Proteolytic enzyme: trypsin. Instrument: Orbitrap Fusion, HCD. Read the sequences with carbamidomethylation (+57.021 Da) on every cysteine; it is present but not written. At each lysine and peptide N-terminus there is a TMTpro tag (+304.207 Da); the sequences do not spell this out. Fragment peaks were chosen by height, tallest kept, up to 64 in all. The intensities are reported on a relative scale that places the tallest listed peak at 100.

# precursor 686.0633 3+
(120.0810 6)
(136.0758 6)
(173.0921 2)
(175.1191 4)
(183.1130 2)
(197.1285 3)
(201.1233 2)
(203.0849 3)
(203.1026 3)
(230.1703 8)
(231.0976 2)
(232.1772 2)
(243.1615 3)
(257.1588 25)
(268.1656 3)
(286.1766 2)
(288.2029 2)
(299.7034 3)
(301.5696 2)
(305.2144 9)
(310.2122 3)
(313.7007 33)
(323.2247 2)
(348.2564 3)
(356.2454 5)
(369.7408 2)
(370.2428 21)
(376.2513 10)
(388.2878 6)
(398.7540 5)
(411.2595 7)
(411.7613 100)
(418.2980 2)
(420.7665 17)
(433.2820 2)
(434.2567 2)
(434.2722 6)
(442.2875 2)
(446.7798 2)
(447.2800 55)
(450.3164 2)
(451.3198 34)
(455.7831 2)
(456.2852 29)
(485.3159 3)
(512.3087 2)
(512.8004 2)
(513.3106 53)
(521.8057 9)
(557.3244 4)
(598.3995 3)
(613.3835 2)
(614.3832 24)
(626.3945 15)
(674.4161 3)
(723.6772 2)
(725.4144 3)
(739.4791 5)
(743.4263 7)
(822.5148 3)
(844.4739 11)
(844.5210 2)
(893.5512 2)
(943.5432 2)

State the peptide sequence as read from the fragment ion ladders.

Precursor record: m/z 686.0633 | charge 3+ | neutral mass 2055.168 Da.

Beginning at water plus a proton (19.018), read the y ions from the C-terminus:
y1 451.3198: +432.3020 = K(+304.21)
y2 614.3832: +163.0634 = Y
y3 743.4263: +129.0431 = E
y4 844.4739: +101.0476 = T
y5 943.5432: +99.0693 = V
Whole peptide (MH+) minus the last y ion: 1112.63 = an open gap

b series (read from the N-terminus; start 1.007, a proton):
b1 376.2513: +375.2440 = A with the terminal +304.21
b2 513.3106: +137.0593 = H
b3 626.3945: +113.0839 = L/I
b4 739.4791: +113.0846 = L/I

Given the precursor mass, the b ion at 739.4791 and the y ion at 943.5432 break bonds that are 374.16 apart: an open gap

These steps get as far as AHLL{374.16}VTEYK, leaving the gaps open. Each L may be isoleucine.

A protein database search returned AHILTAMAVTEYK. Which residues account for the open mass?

374.16 = TAMA (calculated 374.162)
The peptide's calculated mass is 2055.168 Da.

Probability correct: 0.99
Assigned peaks: imm. Y at 136.08 | int TA at 173.09 | int VT-H2O at 183.11 | int VT at 201.12 | int AM at 203.08 | int TE-CO at 203.10 | int TE at 231.10 | b2 2+ at 257.16 | int LTA-H2O at 268.17 | int LTA at 286.18 | tag ion at 305.21 | b3 2+ at 313.70 | a1 at 348.26 | b4 2+ at 370.24 | b1 at 376.25 | b5-H2O 2+ at 411.76 | b5 2+ at 420.77 | b6-H2O 2+ at 447.28 | y1 at 451.32 | b6 2+ at 456.29 | a2 at 485.32 | b7-H2O 2+ at 512.80 | b2 at 513.31 | b7 2+ at 521.81 | b8 2+ at 557.32 | a3 at 598.40 | y2 at 614.38 | b3 at 626.39 | y3-H2O at 725.41 | b4 at 739.48 | y3 at 743.43 | b5-H2O at 822.51 | y4 at 844.47 | b6-H2O at 893.55 | y5 at 943.54